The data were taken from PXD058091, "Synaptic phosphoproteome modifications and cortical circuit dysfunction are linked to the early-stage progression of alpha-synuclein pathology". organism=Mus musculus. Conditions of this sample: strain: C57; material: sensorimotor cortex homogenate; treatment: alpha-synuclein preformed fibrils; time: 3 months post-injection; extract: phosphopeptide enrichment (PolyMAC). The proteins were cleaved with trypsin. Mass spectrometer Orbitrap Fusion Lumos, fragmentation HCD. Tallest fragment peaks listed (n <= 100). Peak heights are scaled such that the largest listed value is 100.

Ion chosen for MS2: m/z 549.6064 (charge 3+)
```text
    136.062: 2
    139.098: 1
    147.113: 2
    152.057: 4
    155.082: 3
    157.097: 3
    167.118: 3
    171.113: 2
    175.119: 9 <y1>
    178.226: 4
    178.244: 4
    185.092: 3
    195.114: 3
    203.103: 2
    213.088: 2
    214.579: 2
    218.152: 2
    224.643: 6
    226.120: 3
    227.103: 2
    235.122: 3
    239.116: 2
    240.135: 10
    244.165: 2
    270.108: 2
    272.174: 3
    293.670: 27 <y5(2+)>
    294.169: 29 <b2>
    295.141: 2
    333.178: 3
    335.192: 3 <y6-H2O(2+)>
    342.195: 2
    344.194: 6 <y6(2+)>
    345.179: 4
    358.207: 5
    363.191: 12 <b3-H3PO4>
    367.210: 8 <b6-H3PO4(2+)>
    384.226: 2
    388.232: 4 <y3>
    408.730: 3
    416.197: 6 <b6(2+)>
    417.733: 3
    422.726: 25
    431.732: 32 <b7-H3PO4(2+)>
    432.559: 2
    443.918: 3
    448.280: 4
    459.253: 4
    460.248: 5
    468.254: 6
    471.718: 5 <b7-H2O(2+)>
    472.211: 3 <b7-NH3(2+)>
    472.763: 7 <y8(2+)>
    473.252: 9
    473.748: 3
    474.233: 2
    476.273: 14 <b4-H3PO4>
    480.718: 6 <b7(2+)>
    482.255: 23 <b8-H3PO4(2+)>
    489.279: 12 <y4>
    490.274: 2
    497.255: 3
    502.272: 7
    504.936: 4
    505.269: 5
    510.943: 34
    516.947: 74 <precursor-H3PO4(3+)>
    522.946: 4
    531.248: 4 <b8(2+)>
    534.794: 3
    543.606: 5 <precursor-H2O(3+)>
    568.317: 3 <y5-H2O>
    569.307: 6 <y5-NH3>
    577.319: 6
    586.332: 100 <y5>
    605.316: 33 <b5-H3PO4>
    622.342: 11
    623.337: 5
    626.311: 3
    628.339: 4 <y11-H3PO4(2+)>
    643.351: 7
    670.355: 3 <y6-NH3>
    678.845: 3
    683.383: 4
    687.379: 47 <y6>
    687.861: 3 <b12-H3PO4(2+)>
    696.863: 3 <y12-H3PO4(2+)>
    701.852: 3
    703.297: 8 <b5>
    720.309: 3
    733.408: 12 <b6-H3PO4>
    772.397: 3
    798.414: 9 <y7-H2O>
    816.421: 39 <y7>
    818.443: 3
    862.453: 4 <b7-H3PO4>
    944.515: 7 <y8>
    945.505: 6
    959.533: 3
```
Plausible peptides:
- RHS(ph)IEKETPTNVR (very strong, 99%)
Modifications: phosphorylation on S3
Share of listed intensity explained: 67%
Cleavages seen: 8 of 12
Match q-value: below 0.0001
Precursor neutral mass: 1645.797 Da
Order not shown by the fragments: R1-H2, S3-E5, N11-V12